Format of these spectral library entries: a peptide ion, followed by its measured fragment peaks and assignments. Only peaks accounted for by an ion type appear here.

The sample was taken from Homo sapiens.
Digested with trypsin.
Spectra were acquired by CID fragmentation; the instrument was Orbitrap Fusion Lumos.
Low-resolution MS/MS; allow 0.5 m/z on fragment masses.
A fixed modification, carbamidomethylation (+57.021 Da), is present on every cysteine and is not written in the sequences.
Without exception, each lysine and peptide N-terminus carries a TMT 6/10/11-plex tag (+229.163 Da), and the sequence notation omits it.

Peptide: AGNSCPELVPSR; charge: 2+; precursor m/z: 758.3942
ion at 1157.64, 100 b9
ion at 945.55, 75 b7
ion at 571.41, 62 y5
ion at 1058.61, 53 b8
ion at 719.41, 52 b5
ion at 749.76, 50 precursor-H2O 2+
ion at 797.52, 39 y7
ion at 1215.69, 37 y11
ion at 359.26, 33 y3
ion at 1044.61, 19 y9
ion at 342.22, 16 y3-NH3
ion at 691.43, 16 a5
ion at 957.51, 15 y8
ion at 1158.60, 14 y10
ion at 472.33, 13 b3
ion at 458.32, 13 y4
ion at 1341.71, 13 b11
ion at 559.37, 11 b4
ion at 917.56, 9 a7
ion at 301.26, 9 b1
ion at 1129.64, 8 a9
ion at 531.38, 7 a4
ion at 1030.62, 5 a8
ion at 444.31, 5 a3
Probability correct: 0.99

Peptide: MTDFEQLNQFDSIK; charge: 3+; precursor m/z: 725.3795
ion at 376.36, 100 y1
ion at 691.50, 35 y4
ion at 668.88, 26 b9 2+
ion at 838.62, 24 y5
ion at 843.34, 23 b12 2+
ion at 742.40, 21 b10 2+
ion at 576.50, 21 y3
ion at 377.33, 21 y1 isotope
ion at 981.52, 19 b6
ion at 692.49, 18 y4 isotope
ion at 1094.60, 17 b7
ion at 982.57, 14 b6 isotope
Probability correct: 0.99

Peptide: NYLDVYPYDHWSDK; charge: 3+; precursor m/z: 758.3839
ion at 376.25, 100 y1
ion at 578.37, 97 y3
ion at 735.50, 92 b4
ion at 997.56, 78 b6
ion at 998.54, 59 b6 isotope
ion at 848.83, 52 b11 2+
ion at 638.76, 50 y8 2+
ion at 451.45, 33 y5 2+
ion at 764.45, 31 y4
ion at 579.36, 28 y3 isotope
ion at 720.77, 26 y9 2+
ion at 1372.63, 25 b9
ion at 746.67, 24 b10-H2O 2+
ion at 892.06, 22 b12 2+
Probability correct: 0.99

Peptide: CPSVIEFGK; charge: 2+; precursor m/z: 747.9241
ion at 1105.68, 100 y8
ion at 390.22, 42 b1
ion at 580.43, 24 y3
ion at 822.55, 22 y5
ion at 362.23, 20 a1
ion at 709.42, 18 y4
ion at 915.53, 18 b6
ion at 673.37, 15 b4
ion at 738.95, 13 precursor-H2O 2+
ion at 786.48, 13 b5
ion at 433.31, 11 y2
ion at 1062.58, 7 b7
ion at 1106.57, 7 y8 isotope
ion at 921.62, 6 y6
ion at 645.38, 5 a4
ion at 574.32, 5 b3
ion at 1119.68, 4 b8
ion at 376.24, 4 y1
ion at 1087.66, 3 y8-H2O
ion at 655.39, 3 b4-H2O
ion at 1008.62, 3 y7
Probability correct: 0.99